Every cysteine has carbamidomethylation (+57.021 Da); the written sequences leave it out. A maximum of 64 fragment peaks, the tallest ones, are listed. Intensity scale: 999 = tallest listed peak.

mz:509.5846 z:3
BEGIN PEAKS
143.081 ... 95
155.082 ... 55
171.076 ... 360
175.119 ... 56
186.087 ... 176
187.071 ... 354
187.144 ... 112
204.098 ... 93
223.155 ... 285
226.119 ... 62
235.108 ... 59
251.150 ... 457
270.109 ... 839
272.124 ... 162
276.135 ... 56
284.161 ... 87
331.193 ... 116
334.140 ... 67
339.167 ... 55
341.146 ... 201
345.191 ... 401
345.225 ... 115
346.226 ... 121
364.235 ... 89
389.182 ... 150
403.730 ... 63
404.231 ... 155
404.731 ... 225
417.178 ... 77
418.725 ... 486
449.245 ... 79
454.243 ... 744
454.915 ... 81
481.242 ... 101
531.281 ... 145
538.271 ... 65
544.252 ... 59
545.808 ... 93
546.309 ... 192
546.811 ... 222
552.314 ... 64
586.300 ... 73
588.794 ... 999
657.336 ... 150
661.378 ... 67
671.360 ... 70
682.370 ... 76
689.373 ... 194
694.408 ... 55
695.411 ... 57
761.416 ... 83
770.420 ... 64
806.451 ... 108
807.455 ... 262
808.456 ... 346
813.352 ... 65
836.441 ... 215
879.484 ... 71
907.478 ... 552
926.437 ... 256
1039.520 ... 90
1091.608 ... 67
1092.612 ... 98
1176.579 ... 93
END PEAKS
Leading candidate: HLISTHFAPGDFQG (prob. 99%)
Elemental formula: C70H99N19O20
Protein's organism: Homo sapiens
Observed mass: 1525.732 Da
Termini: one end was not made by the enzyme
Order not fixed by the main ion series: H1-L2, S4-T5, P9-G10, Q13-G14
Fragment assignments:
mz,ion
155.082,int. PG
186.087,y2-H2O
187.071,y2-NH3
204.098,y2
223.155,a2
226.119,int. APG
251.150,b2
270.109,int. PGD
276.135,int. FQ
334.140,y3-NH3
341.146,int. APGD
345.191,b6 2+
346.226,b3-H2O
364.235,b3
417.178,int. PGDF
418.725,b7 2+
454.243,b8 2+
531.281,b10 2+
552.314,b5
588.794,b11 2+
661.378,a6
671.360,b6-H2O
689.373,b6
836.441,b7
879.484,a8
907.478,b8
1176.579,b11

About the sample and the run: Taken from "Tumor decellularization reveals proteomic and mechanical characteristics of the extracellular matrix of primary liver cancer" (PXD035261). This sample is of Homo sapiens origin. Enzyme: trypsin. Instrument: Orbitrap Fusion Lumos, HCD.